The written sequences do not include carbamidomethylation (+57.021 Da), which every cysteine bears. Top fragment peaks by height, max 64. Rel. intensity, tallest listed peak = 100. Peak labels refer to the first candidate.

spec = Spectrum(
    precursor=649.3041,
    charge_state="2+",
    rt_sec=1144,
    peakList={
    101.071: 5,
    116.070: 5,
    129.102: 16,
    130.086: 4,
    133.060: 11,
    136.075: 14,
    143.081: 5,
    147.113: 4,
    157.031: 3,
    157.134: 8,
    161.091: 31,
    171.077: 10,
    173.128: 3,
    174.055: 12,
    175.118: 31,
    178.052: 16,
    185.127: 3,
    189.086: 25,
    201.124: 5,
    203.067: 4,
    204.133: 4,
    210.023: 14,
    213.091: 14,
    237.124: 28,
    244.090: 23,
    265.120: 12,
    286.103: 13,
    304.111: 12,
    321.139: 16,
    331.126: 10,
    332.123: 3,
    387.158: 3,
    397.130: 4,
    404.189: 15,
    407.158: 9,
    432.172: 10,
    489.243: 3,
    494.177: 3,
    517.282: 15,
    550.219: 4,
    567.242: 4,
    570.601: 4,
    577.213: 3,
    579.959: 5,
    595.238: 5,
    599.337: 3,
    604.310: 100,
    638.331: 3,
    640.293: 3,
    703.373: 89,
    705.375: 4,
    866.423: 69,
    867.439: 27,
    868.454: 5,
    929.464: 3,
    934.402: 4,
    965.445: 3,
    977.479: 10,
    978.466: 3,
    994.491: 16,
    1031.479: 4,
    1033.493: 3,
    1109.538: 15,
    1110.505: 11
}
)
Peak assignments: 175.118 (y1); 404.189 (y3); 517.282 (y4); 604.310 (y5); 703.373 (y6); 866.423 (y7); 994.491 (y8); 1109.538 (y9); 189.086 (b2); 304.111 (b3); 432.172 (b4); 595.238 (b5); 387.158 (y3-NH3); 977.479 (y8-NH3); 489.243 (y8-NH3 2+); 171.077 (b2-H2O); 286.103 (b3-H2O); 161.091 (a2); 567.242 (a5); 640.293 (precursor-H2O 2+); 173.128 (SL-CO internal); 201.124 (SL internal); 203.067 (SD internal); 331.126 (SDQ internal); 407.158 (DQY internal); 101.071 (Q immonium); 136.075 (Y immonium)
Putative IDs: {"TSDQYVSLNDR": "99%"}
Modifications: none; Elemental formula: C53H84N16O22; Error: -0.7 ppm; Share of listed intensity explained: 64%; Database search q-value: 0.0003; Order taken from the database: T1-S2, N9-D10

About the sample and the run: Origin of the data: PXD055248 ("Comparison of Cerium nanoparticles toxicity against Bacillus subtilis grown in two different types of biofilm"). Organism of origin: Bacillus subtilis. Conditions of this sample: strain: NCIB3610. The sample was digested using trypsin. The data come from Q Exactive.